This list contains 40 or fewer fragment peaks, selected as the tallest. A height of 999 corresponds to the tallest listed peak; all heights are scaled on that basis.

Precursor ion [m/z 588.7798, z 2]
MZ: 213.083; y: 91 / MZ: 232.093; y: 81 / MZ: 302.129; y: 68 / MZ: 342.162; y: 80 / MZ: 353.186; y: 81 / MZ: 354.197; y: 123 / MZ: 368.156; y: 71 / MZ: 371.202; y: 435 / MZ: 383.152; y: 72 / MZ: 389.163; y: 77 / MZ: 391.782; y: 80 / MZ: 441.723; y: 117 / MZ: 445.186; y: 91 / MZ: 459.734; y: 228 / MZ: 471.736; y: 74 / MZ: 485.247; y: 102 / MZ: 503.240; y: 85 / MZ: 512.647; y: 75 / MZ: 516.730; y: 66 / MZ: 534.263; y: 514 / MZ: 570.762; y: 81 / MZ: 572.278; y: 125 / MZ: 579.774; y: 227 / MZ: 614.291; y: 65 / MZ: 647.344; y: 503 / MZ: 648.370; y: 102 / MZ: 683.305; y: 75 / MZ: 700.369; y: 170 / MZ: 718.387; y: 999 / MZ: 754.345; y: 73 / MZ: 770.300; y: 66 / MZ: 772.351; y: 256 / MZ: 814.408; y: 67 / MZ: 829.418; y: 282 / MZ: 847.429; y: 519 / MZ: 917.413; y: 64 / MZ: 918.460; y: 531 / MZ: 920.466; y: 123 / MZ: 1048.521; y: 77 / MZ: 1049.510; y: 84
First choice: EEAEALYHSK
Assignment confidence: very strong, 99%
Other contenders: nothing close
Mods: none; Elemental formula: C51H77N13O19; Mass error: -0.7 ppm; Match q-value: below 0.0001; Protein: Keratin, type II cytoskeletal 2 epidermal (KRT2, P35908); Species: Homo sapiens; Measured neutral mass: 1175.545 Da; Order not fixed by the main ion series: H8-K10
Interpreted peaks: a3 at 302.13; y3-H2O at 353.19; y3 at 371.20; y8 2+ at 459.73; internal-ALYH at 485.25; y4 at 534.26; precursor-H2O 2+ at 579.77; y5 at 647.34; y6-H2O at 700.37; y6 at 718.39; y7-H2O at 829.42; y7 at 847.43; y8 at 918.46

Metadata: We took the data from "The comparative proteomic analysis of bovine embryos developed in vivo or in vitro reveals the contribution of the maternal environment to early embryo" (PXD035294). The sample is from Bos taurus. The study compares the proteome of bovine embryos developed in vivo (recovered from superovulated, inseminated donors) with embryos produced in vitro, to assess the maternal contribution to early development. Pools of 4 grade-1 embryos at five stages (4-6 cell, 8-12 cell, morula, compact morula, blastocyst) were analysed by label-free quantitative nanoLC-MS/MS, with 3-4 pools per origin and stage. Sample conditions: material: pool of 4 embryos; time: blastocyst. Digestion was done with trypsin. Instrument for these spectra: timsTOF.